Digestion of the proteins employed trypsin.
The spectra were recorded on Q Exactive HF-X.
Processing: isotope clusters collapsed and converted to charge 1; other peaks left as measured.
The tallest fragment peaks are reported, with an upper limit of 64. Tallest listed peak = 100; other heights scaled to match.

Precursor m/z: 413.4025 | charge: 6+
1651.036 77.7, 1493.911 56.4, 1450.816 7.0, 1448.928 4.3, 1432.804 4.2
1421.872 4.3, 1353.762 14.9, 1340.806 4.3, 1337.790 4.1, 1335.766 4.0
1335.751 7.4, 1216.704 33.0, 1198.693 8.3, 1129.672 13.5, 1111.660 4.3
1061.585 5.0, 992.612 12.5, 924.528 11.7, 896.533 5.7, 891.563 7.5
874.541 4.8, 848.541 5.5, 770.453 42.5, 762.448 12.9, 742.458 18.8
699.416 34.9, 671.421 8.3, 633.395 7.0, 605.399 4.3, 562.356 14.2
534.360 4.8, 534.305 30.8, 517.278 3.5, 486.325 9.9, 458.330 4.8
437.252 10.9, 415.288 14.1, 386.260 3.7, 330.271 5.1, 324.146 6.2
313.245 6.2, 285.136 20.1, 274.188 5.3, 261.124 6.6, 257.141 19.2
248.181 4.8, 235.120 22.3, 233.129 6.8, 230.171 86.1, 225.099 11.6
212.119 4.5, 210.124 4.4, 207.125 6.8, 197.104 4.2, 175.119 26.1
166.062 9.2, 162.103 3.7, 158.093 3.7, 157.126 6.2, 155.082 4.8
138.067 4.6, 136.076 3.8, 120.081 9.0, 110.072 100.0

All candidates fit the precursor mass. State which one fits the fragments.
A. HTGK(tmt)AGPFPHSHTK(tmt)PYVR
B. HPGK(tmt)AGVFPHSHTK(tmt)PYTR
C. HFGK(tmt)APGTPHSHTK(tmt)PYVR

Which one? C, HFGK(tmt)APGTPHSHTK(tmt)PYVR. In terms of matched b and y ions, the counts are 10 for A, 2 for B and 14 for C.

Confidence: confident
Peak annotations: immonium H 110.07 | immonium F 120.08 | immonium Y 136.08 | internal PG 155.08 | y1-NH3+ 158.09 | y1+ 175.12 | internal HS-CO 197.10 | internal PH-CO 207.13 | internal HS 225.10 | cleaved tag 230.17 | internal PY-CO 233.13 | internal PH 235.12 | a2+ 257.14 | internal PY 261.12 | y2+ 274.19 | b2+ 285.14 | b3-H2O+ 324.15 | internal GK(tmt) 415.29 | y3+ 437.25 | internal GK(tmt)A 486.33 | y4-NH3+ 517.28 | y4+ 534.31 | internal FGK(tmt) 562.36 | internal FGK(tmt)A 633.40 | a4+ 671.42 | b4+ 699.42 | a5+ 742.46 | b5+ 770.45 | y5-NH3+ 874.54 | y5+ 891.56 | a7+ 896.53 | b7+ 924.53 | y6+ 992.61 | y7-H2O+ 1111.66 | y7+ 1129.67 | y8-H2O+ 1198.69 | y8+ 1216.70 | y9-H2O+ 1335.75 | y9+ 1353.76 | y10-H2O+ 1432.80 | y10+ 1450.82